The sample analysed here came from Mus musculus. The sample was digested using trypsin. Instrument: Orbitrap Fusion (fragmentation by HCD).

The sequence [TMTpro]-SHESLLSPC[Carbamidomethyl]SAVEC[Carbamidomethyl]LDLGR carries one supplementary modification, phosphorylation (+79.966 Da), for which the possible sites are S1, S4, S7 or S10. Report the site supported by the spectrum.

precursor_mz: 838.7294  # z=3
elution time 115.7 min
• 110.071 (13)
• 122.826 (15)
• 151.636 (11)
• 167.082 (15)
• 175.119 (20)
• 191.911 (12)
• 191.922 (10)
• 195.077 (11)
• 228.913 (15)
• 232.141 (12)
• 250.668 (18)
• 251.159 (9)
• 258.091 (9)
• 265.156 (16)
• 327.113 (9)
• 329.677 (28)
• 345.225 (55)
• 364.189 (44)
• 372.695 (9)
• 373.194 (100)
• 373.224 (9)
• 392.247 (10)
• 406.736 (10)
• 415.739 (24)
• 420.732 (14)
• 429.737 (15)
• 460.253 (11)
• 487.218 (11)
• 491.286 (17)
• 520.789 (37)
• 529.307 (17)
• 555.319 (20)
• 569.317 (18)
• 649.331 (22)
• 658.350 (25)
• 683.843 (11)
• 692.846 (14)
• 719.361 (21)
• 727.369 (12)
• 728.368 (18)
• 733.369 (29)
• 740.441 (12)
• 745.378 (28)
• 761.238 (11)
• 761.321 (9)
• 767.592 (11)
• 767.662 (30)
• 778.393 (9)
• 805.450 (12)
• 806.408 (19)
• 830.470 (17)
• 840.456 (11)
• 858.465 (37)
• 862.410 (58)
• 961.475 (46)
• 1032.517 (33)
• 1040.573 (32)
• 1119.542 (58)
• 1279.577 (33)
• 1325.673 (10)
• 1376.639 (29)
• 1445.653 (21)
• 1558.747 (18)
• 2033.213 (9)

Localized to S7: [TMTpro]-SHESLLS[Phospho]PC[Carbamidomethyl]SAVEC[Carbamidomethyl]LDLGR. Ion(s) b4(2+) at 373.194, b4 at 745.378 and b5 at 858.465: match for S7, no match for S4. y10 at 1119.542, y11 at 1279.577 and y12 at 1376.639 can be explained by S7 but not by S10. The fragment evidence, b4(2+) at 373.194, b4 at 745.378 and b5 at 858.465, agrees with S7 but not with S1.

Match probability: 99%
Fragment annotation: 110.071: immonium H; 175.119: y1; 232.141: y2; 258.091: PC[Carbamidomethyl] internal; 265.156: b2(2+); 329.677: b3(2+); 345.225: y3; 364.189: b4-H2O(2+); 373.194: b4(2+); 392.247: b1; 420.732: b5-H2O(2+); 429.737: b5(2+); 460.253: y4; 520.789: b7-H3PO4(2+); 529.307: b2; 569.317: b8-H3PO4(2+); 649.331: b9-H3PO4(2+); 658.350: b3; 692.846: b10-H3PO4(2+); 727.369: b4-H2O; 728.368: b11-H3PO4(2+); 733.369: y6; 745.378: b4; 830.470: a5; 840.456: b5-H2O; 858.465: b5; 862.410: y7; 961.475: y8; 1032.517: y9; 1040.573: b7-H3PO4; 1119.542: y10; 1279.577: y11; 1376.639: y12; 1445.653: y13-H3PO4; 1558.747: y14-H3PO4